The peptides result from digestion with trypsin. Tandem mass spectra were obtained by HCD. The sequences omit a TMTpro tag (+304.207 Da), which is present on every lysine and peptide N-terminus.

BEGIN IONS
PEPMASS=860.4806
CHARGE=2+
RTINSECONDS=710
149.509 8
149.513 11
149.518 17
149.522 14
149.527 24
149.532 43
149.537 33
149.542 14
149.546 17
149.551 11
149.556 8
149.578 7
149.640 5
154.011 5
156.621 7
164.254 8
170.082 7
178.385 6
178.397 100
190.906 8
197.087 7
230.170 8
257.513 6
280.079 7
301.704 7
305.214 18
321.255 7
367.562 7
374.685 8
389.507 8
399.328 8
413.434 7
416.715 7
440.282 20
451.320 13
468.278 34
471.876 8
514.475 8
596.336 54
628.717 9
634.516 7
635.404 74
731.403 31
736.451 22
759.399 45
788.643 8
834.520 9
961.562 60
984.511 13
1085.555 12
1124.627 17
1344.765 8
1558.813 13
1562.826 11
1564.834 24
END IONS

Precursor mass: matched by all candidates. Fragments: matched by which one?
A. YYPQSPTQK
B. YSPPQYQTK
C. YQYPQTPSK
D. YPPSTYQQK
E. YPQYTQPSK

C, sequence YQYPQTPSK.

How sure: 99%
Ion assignments:
whole tag	305.214
a1	440.282
y1	451.320
b1	468.278
b2	596.336
y3	635.404
a3	731.403
y4	736.451
b3	759.399
y6	961.562
b5	984.511
b6	1085.555
y7	1124.627